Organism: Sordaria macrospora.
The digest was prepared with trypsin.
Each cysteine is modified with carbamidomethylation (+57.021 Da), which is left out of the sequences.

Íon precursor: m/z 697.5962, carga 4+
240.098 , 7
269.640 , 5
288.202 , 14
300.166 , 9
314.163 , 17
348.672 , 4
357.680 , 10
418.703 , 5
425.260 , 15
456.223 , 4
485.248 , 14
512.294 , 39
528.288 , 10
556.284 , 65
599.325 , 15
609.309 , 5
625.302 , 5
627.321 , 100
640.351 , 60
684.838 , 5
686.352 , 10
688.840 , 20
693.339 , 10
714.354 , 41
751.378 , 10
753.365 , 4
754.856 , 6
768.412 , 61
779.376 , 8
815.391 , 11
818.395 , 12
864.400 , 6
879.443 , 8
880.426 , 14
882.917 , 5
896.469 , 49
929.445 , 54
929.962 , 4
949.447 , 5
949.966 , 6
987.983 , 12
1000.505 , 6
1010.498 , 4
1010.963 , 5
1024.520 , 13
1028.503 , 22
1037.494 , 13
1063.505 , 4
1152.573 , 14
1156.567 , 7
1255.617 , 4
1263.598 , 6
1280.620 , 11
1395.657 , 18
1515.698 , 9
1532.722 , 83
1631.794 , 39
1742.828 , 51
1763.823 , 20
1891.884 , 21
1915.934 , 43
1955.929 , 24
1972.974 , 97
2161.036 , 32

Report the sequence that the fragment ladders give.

The precursor, m/z 697.5962 with charge state 4+, has neutral mass 2786.356 Da.

y ladder, read from the C-terminal end, beginning with water plus a proton (19.018):
y2 288.202: +269.184 = a gap that may be L/I + R (this step gives no order)
y3 425.260: +137.058 = H
y4 512.294: +87.034 = S
y5 640.351: +128.057 = Q
y6 768.412: +128.061 = Q
y7 896.469: +128.057 = Q
y8 1024.520: +128.051 = Q
y9 1152.573: +128.053 = Q
y10 1280.620: +128.047 = Q
y11 1395.657: +115.037 = D
y12 1532.722: +137.065 = H
y13 1631.794: +99.072 = V
y ion 1915.934: +284.140 = a gap that may be F + H, or Q + R (this step gives no order)
y ion 1972.974: +57.040 = G
y ion 2161.036: +188.062 = a gap that may be G + M, or S + T (this step gives no order)
Last y ion to MH+: 626.33 = residues left unassigned

b series from the N-terminal end, starting value H+ (1.007):
b ion 485.248: +484.241 = residues left unassigned
b ion 556.284: +71.036 = A
b ion 627.321: +71.037 = A
b ion 714.354: +87.033 = S
b ion 815.391: +101.037 = T
b ion 929.445: +114.054 = possibly N, or G + G
b ion 1028.503: +99.058 = V
b ion 1156.567: +128.064 = Q
b ion 1255.617: +99.050 = V
b ion 1763.823: +508.206 = residues left unassigned
b ion 1891.884: +128.061 = Q

Across the two ladders, b 929.445 to the complement of y 1915.934: 57.01 = G

Together the steps give [484.241 Da]AASTGGVQVHDQQQQQQSH[269.184 Da], with each open stretch written as its mass.

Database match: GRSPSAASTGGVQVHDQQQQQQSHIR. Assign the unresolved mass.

484.241 Da is GRSPS, whose residues add up to 484.239.
269.184 Da is IR, whose residues add up to 269.185.
The peptide's calculated mass is 2786.356 Da.

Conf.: almost certain, 98%
Explained peaks: 288.202 = y2 | 425.260 = y3 | 512.294 = y4 | 640.351 = y5 | 768.412 = y6 | 896.469 = y7 | 1024.520 = y8 | 1152.573 = y9 | 1280.620 = y10 | 1395.657 = y11 | 1532.722 = y12 | 1631.794 = y13 | 880.426 = y14++ | 929.962 = y15++ | 1915.934 = y16 | 1972.974 = y17 | 1037.494 = y18++ | 2161.036 = y19 | 485.248 = b5 | 556.284 = b6 | 627.321 = b7 | 314.163 = b7++ | 714.354 = b8 | 357.680 = b8++ | 815.391 = b9 | 929.445 = b11 | 1028.503 = b12 | 1156.567 = b13 | 1255.617 = b14 | 818.395 = b17++ | 1763.823 = b18 | 1891.884 = b19 | 1010.498 = b20++ | 751.378 = y6-NH3 | 879.443 = y7-NH3 | 1263.598 = y10-NH3 | 1515.698 = y12-NH3 | 1742.828 = y14-NH3 | 949.966 = y16-NH3++ | 1955.929 = y17-NH3 | 269.640 = b6-H2O++ | 609.309 = b7-H2O | 348.672 = b8-H2O++ | 456.223 = b11-H2O++ | 528.288 = a6 | 599.325 = a7 | 686.352 = a8 | 693.339 = parent-NH3++++